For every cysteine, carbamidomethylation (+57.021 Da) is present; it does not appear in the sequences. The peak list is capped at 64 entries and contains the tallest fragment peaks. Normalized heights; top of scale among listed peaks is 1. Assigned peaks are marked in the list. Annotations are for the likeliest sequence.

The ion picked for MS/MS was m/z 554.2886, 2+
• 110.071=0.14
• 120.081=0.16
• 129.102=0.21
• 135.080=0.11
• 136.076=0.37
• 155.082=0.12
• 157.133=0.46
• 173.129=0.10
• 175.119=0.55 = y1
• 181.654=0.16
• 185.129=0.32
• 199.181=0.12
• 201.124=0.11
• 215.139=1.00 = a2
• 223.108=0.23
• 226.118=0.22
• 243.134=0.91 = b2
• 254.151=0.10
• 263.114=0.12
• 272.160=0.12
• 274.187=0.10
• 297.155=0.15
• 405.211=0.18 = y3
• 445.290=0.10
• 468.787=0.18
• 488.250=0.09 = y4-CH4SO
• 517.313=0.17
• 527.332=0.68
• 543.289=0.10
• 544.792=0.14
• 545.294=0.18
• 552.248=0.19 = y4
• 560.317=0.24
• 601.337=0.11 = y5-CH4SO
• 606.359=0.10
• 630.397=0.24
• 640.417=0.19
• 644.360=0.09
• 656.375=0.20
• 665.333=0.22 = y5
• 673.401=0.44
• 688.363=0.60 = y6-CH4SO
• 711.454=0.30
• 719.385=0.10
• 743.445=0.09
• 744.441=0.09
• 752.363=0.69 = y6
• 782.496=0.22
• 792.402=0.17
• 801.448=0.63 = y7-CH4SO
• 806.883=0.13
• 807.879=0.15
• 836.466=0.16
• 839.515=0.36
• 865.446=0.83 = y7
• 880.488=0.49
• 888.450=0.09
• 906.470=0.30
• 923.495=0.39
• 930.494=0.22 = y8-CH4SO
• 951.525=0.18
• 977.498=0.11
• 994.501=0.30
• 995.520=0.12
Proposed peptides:
1. LELSLM(ox)TER - 99%
Molecular formula: C46H82N12O17S; Monoisotopic mass: 1106.5642 Da; Mass error: -1.4 ppm; Matched intensity: 38%; Bonds covered: 6 of 8; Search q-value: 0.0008; Protein: Steroid C26-monooxygenase (cyp142, P9WPL5); Protein positions: 348-356; Organism: Mycobacterium tuberculosis

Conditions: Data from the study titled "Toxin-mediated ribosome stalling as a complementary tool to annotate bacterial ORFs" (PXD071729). The sample originates from Mycobacterium tuberculosis H37Rv. Protease: trypsin. The measurements were made on Orbitrap Eclipse.